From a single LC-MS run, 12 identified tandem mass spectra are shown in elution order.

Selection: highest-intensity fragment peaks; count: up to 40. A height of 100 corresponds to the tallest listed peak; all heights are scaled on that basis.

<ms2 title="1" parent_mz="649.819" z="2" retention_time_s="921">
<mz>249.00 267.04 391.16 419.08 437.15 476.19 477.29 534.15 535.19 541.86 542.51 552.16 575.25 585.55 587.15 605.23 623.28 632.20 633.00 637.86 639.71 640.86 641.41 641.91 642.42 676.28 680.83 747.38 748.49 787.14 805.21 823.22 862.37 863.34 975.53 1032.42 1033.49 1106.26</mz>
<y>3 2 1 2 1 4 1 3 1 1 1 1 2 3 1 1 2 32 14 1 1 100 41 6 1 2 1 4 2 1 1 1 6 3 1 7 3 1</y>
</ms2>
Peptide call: EHGIDATVSVDR (0.99)
Modifications: none | Calculated monoisotopic mass: 1297.6262 Da | Share of listed intensity explained: 56% | Protein match: RNA 3'-terminal phosphate cyclase (rtcA, Q9HRE8) | Location: 151-162
Ion assignments: y4 (476.19); y5 (575.25); y7 (747.38); y8 (862.37); y10 (1032.42); y11++ (585.55); b2 (267.04); b2-H2O (249.00); b5-H2O (534.15); precursor-H2O++ (640.86); y4 isotope (477.29); b5-H2O isotope (535.19); y7 isotope (748.49); y8 isotope (863.34); y10 isotope (1033.49)

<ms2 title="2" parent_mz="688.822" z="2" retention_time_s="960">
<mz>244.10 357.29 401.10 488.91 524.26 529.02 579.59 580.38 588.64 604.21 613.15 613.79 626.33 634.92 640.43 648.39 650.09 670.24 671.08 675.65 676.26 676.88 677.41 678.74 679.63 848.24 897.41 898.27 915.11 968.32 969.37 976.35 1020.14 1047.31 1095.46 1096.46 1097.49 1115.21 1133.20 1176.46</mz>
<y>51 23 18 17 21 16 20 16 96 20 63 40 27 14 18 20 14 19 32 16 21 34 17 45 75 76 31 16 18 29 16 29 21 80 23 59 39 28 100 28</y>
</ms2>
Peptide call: SIEAQNM(ox)DDLPK (0.99)
Modifications: oxidation on M7 | Calculated monoisotopic mass: 1375.6289 Da | Share of listed intensity explained: 48% | Protein match: Elongation factor 2 (fusA, Q9HM85) | Location: 395-406
Ion assignments: y2 (244.10); y3 (357.29); y7 (848.24); y8 (976.35); y8++ (488.91); y9 (1047.31); y9++ (524.26); y10 (1176.46); y10++ (588.64); b4 (401.10); b5 (529.02); b9 (1020.14); b10 (1133.20); precursor-H2O++ (679.63)

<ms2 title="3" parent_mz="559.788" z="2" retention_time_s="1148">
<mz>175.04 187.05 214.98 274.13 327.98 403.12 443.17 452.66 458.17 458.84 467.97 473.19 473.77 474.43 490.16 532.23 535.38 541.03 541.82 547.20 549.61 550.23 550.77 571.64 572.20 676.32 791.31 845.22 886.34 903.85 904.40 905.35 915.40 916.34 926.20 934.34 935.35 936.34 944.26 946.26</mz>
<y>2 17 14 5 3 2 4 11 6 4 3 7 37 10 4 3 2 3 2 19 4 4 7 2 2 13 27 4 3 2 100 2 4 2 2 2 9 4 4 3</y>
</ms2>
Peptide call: TILDEGSEVR (0.99)
Modifications: none | Calculated monoisotopic mass: 1117.5615 Da | Share of listed intensity explained: 69% | Protein match: Aminopeptidase (Homolog to leucyl aminopeptidase/ aminopeptidase T) (pepB3, Q9HMH0) | Location: 173-182
Ion assignments: y1 (175.04); y2 (274.13); y3 (403.12); y4 (490.16); y5 (547.20); y6 (676.32); y7 (791.31); y8 (904.40); y8++ (452.66); b2 (214.98); b4 (443.17); b5 (572.20); b8 (845.22); b9 (944.26); y4-NH3 (473.19); y8-H2O (886.34); a2 (187.05); precursor-H2O++ (550.77); y8 isotope (905.35)

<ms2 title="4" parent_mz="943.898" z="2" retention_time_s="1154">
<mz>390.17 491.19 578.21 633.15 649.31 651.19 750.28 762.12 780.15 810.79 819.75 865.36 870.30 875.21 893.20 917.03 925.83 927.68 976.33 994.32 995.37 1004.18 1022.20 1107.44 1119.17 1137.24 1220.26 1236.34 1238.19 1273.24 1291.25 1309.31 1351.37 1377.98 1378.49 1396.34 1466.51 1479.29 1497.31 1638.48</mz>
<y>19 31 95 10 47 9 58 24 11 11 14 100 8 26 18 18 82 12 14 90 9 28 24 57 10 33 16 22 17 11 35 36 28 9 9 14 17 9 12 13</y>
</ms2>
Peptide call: FTGDDDELEDTASTTNR (0.99)
Modifications: none | Calculated monoisotopic mass: 1885.7814 Da | Share of listed intensity explained: 88%
Ion assignments: y3 (390.17); y4 (491.19); y5 (578.21); y6 (649.31); y7 (750.28); y8 (865.36); y9 (994.32); y10 (1107.44); y11 (1236.34); y12 (1351.37); y13 (1466.51); y15 (1638.48); y15++ (819.75); y16++ (870.30); b6 (651.19); b7 (780.15); b8 (893.20); b9 (1022.20); b10 (1137.24); b11 (1238.19); b12 (1309.31); b13 (1396.34); b14 (1497.31); y9-H2O (976.33); y15-H2O++ (810.79); b6-H2O (633.15); b7-H2O (762.12); b8-H2O (875.21); b9-H2O (1004.18); b10-H2O (1119.17); b11-H2O (1220.26); b12-H2O (1291.25); b13-H2O (1378.49); b14-H2O (1479.29); y9 isotope (995.37)

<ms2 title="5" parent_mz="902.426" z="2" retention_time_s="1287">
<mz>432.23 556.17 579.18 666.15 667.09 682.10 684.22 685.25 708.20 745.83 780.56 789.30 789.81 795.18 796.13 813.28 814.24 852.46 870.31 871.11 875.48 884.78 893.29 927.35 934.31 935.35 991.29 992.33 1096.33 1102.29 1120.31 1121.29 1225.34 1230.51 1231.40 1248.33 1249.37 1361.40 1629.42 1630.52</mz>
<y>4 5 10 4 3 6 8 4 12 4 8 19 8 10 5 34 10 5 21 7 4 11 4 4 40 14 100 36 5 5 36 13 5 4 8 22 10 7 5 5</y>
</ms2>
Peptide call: LISELQEGPEEM(ox)QER (0.99)
Modifications: oxidation on M12 | Calculated monoisotopic mass: 1802.8356 Da | Share of listed intensity explained: 87% | Protein match: Elongation factor 2 (fusA, Q9HM85) | Location: 153-167
Ion assignments: y3 (432.23); y4 (579.18); y5 (708.20); y7 (934.31); y8 (991.29); y9 (1120.31); y10 (1248.33); y11 (1361.40); y12++ (745.83); y13++ (789.30); b5 (556.17); b6 (684.22); b7 (813.28); b8 (870.31); b10 (1096.33); b11 (1225.34); y9-H2O (1102.29); y10-H2O (1230.51); y10-NH3 (1231.40); b6-H2O (666.15); b7-H2O (795.18); precursor-H2O++ (893.29); b6 isotope (685.25); b7-H2O isotope (796.13); b7 isotope (814.24); y7 isotope (935.35); y8 isotope (992.33); y9 isotope (1121.29); y10 isotope (1249.37)

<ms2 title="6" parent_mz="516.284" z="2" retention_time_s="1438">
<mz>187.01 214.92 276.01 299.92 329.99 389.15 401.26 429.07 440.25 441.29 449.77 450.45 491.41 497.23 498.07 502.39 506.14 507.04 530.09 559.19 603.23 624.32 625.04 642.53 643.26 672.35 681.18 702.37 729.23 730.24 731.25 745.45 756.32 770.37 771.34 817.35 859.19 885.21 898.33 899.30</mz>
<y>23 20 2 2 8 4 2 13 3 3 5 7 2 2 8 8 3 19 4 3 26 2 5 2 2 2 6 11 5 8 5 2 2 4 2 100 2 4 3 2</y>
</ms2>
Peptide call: DVDVTIIEK (0.99)
Modifications: none | Calculated monoisotopic mass: 1030.5546 Da | Share of listed intensity explained: 74% | Protein match: Thiamine thiazole synthase (thi4, Q9HMC7) | Location: 54-62
Ion assignments: y2 (276.01); y3 (389.15); y4 (502.39); y5 (603.23); y6 (702.37); y7 (817.35); b2 (214.92); b3 (329.99); b4 (429.07); b5 (530.09); b6 (643.26); b7 (756.32); b8 (885.21); y8-H2O (898.33); a2 (187.01); precursor-H2O++ (507.04)

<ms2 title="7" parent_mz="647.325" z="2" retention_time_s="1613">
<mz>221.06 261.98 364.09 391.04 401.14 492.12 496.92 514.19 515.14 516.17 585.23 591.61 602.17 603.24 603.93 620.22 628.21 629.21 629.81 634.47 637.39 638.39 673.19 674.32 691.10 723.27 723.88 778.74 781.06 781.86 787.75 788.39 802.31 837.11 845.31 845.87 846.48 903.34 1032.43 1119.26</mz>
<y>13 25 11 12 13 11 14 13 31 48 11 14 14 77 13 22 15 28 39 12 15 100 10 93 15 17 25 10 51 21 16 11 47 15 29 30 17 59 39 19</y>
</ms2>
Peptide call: FNETQASDLLR (0.99)
Modifications: none | Calculated monoisotopic mass: 1292.6361 Da | Share of listed intensity explained: 56% | Protein match: DNA-directed RNA polymerase subunit Rpo1N (rpo1N, P0CX02) | Location: 587-597
Ion assignments: y3 (401.14); y4 (516.17); y5 (603.24); y6 (674.32); y7 (802.31); y8 (903.34); y9 (1032.43); b2 (261.98); b3 (391.04); b4 (492.12); b5 (620.22); b6 (691.10); y5-H2O (585.23); b5-H2O (602.17); b6-H2O (673.19); precursor-H2O++ (638.39)

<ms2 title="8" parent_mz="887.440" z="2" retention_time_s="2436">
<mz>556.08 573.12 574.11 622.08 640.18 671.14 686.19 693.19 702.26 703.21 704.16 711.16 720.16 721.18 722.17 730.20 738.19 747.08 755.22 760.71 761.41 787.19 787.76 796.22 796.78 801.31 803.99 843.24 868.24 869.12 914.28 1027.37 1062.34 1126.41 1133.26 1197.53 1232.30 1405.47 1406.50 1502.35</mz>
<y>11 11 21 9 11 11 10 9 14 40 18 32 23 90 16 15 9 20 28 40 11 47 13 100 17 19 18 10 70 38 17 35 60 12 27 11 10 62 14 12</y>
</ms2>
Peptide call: FEDNAAVIIDDLGEPR (0.90)
Modifications: none | Calculated monoisotopic mass: 1772.8581 Da | Share of listed intensity explained: 15% | Protein match: Large ribosomal subunit protein uL14 (rpl14, O24787) | Location: 90-105
Ion assignments: y6 (686.19); y7 (801.31); y8 (914.28); y9 (1027.37); y10 (1126.41); y11 (1197.53); b7 (747.08); b14 (1502.35); b7-NH3 (730.20); b8-NH3 (843.24)

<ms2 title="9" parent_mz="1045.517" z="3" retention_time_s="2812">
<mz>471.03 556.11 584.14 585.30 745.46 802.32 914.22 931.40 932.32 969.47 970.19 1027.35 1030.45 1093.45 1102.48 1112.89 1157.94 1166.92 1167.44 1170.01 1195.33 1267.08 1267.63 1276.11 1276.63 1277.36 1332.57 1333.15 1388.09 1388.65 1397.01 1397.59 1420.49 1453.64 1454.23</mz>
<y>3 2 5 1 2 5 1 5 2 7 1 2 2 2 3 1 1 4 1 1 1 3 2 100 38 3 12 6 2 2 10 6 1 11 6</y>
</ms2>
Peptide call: VEIEIPDDVTAEVDHLDLTVEGPEGSVTR (0.90)
Modifications: none | Calculated monoisotopic mass: 3133.5303 Da | Share of listed intensity explained: 68% | Protein match: Large ribosomal subunit protein uL6 (rpl6, Q9HPB8) | Location: 4-32
Ion assignments: y7 (745.46); y8 (802.32); y9 (931.40); y24++ (1276.11); y25++ (1332.57); y26++ (1397.01); y27++ (1453.64); y27+++ (969.47); b4 (471.03); b5 (584.14); b20++ (1102.48); b21++ (1166.92); y24-H2O++ (1267.08); b5 isotope (585.30); y9 isotope (932.32)

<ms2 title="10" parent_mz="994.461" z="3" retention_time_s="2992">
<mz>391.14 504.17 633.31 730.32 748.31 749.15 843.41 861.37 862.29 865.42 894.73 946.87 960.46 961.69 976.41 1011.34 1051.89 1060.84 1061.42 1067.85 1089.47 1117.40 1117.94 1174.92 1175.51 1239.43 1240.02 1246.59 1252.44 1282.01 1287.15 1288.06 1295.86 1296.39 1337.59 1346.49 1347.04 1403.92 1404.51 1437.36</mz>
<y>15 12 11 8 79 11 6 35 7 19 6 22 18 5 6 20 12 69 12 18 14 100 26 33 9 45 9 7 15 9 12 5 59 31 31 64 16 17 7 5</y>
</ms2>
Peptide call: VDFNHPLAGEDIEYEYEVLDEITDR (0.99)
Modifications: none | Calculated monoisotopic mass: 2980.3614 Da | Share of listed intensity explained: 81% | Protein match: peptidylprolyl isomerase (slyD, F2Z6G9) | Location: 144-168
Ion assignments: y3 (391.14); y4 (504.17); y5 (633.31); y6 (748.31); y7 (861.37); y8 (960.46); y9 (1089.47); y10 (1252.44); b15++ (865.42); b16++ (946.87); b17++ (1011.34); b18++ (1060.84); b19++ (1117.40); b20++ (1174.92); b21++ (1239.43); b22++ (1295.86); b23++ (1346.49); b24++ (1403.92); y6-H2O (730.32); y7-H2O (843.41); b18-H2O++ (1051.89); b22-H2O++ (1287.15); b23-H2O++ (1337.59); y6 isotope (749.15); y7 isotope (862.29)

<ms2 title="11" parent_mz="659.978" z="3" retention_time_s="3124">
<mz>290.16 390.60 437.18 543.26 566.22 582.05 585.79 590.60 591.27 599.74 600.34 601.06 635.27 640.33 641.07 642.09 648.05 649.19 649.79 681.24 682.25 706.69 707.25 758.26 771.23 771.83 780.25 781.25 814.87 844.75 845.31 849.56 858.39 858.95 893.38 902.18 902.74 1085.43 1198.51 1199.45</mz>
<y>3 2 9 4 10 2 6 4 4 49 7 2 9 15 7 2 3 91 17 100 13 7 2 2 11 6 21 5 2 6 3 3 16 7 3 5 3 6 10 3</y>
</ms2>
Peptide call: DFSIEHLDQLVDEFDR (0.99)
Modifications: none | Calculated monoisotopic mass: 1976.9116 Da | Share of listed intensity explained: 79% | Protein match: Lysine--tRNA ligase (lysS, Q9HNN7) | Location: 344-359
Ion assignments: y2 (290.16); y3 (437.18); y4 (566.22); y5 (681.24); y6 (780.25); y6++ (390.60); y7 (893.38); y12++ (758.26); y13++ (814.87); y14++ (858.39); b9 (1085.43); b9++ (543.26); b10 (1198.51); b10++ (599.74); b11++ (649.19); b12++ (707.25); b13++ (771.23); b14++ (845.31); b11-H2O++ (640.33); y5 isotope (682.25); y6 isotope (781.25); b10 isotope (1199.45)

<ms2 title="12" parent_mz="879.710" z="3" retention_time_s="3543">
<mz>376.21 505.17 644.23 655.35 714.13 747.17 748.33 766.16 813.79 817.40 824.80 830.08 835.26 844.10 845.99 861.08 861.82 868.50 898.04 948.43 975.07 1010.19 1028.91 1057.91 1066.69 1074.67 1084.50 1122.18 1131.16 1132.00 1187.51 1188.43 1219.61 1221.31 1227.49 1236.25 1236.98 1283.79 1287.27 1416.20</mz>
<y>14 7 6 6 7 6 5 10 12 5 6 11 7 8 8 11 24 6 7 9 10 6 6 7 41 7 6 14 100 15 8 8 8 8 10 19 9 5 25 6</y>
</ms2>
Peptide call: EESEDNLEELVEDDEDELEPLF (0.90)
Modifications: none | Calculated monoisotopic mass: 2636.1025 Da | Share of listed intensity explained: 55%
Ion assignments: y3 (376.21); y4 (505.17); y6 (747.17); y10 (1221.31); b7 (817.40); b10 (1188.43); b11 (1287.27); b11++ (644.23); b13++ (766.16); b17++ (1010.19); b18++ (1066.69); b19++ (1131.16); b21++ (1236.25); b18-H2O++ (1057.91); b21-H2O++ (1227.49)

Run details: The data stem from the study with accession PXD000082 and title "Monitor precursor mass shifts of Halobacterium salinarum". The study's record names Halobacterium salinarum and Homo sapiens. Sample details: strain: NRC-1; material: gas vesicle-depleted cell lysate; medium: complex Halobacterium medium with trace metals (CM+). The protease used was trypsin. Recorded with CID fragmentation (instrument: LTQ Orbitrap). The fragment scans are low resolution (about ±0.5 m/z).